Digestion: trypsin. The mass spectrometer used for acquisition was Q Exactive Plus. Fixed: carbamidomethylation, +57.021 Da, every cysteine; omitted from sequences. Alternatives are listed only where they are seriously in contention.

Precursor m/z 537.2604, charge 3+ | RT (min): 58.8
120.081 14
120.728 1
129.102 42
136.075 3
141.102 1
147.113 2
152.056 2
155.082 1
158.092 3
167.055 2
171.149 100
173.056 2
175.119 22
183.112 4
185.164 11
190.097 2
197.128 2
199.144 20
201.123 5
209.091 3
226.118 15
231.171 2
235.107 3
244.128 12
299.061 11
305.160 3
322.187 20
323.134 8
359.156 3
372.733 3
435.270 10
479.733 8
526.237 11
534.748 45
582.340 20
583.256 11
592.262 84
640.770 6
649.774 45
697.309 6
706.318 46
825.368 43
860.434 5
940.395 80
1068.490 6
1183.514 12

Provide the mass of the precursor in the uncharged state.
Using (m/z − 1.00728) × 3, the mass is 1608.759 Da.

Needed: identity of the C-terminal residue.
R = arginine.

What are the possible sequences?
VVLDDKDY(ph)FLFR (99%)

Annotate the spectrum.
175.119 y1, 322.187 y2, 435.270 y3, 582.340 y4, 825.368 y5, 940.395 y6, 1068.490 y7, 534.748 y7(2+), 1183.514 y8, 592.262 y8(2+), 649.774 y9(2+), 706.318 y10(2+), 199.144 b2, 158.092 y1-NH3, 305.160 y2-NH3, 526.237 y7-NH3(2+), 583.256 y8-H2O(2+), 640.770 y9-H2O(2+), 697.309 y10-H2O(2+), 171.149 a2, 244.128 DK internal, 359.156 DDK internal, 120.081 imm F, 136.075 imm Y